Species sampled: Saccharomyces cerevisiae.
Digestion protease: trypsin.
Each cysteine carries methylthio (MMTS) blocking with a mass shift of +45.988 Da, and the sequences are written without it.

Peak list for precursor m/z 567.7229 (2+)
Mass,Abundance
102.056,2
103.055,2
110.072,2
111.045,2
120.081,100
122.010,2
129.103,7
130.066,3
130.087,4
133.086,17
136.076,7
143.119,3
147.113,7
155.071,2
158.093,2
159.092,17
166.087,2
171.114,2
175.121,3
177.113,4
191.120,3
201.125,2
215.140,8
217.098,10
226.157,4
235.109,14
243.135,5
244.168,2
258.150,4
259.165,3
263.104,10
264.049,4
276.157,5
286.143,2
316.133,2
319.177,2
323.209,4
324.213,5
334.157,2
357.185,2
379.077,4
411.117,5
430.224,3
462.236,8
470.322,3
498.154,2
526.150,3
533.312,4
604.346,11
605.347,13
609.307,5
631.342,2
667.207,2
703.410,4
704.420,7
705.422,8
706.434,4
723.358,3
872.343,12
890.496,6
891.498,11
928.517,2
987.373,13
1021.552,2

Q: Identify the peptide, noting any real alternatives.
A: FDCNFWEK (very high)

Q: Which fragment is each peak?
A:
* 102.056 = imm E
* 120.081 = imm F
* 129.103 = y1-H2O+
* 130.087 = y1-NH3+
* 147.113 = y1+
* 159.092 = imm W
* 235.109 = a2+
* 258.150 = y2-H2O+
* 263.104 = b2+
* 264.049 = internal CN
* 276.157 = y2+
* 316.133 = internal WE
* 334.157 = internal FW
* 379.077 = internal DCN
* 411.117 = internal CNF
* 462.236 = y3+
* 498.154 = a4+
* 526.150 = b4+
* 609.307 = y4+
* 723.358 = y5+
* 872.343 = y6+
* 987.373 = y7+

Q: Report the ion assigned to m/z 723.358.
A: m/z 723.358 is labelled y5+, which refers to the last 5 residues (NFWEK), charge 1+.

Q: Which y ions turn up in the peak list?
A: y1, y2, y3, y4, y5, y6 and y7.

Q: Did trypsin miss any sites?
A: No site was missed.